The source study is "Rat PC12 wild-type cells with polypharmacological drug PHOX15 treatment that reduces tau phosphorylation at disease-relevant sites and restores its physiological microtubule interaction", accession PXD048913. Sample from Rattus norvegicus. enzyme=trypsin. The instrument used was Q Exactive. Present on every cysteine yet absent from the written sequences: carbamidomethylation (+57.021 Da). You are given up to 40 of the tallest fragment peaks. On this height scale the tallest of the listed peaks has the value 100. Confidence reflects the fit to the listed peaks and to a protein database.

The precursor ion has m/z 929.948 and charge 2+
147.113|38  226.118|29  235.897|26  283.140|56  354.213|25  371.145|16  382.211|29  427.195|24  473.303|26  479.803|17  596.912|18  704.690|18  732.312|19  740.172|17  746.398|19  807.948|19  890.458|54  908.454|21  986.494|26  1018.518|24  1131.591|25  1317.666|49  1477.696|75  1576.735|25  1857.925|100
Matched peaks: y1 (147.113), int. PQ (226.118), b3 (283.140), a4 (354.213), b4 (382.211), y4 (473.303), y7 (746.398), y9 (890.458), y10 (1018.518), y11 (1131.591), y13 (1317.666), y14 (1477.696)
Peptide: GPQVCGELQGSGTDVNLK
Posterior probability: 99%
Runners-up: none close
Elemental formula: C76H127N23O29S
Theoretical neutral mass: 1857.8891 Da
Share of listed intensity explained: 56%
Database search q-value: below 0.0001
Protein match: AHNAK nucleoprotein (Ahnak, A0ABK0LFP9)
Location: 5228-5245
Protein's organism: Rattus norvegicus
Measured neutral mass: 1857.881 Da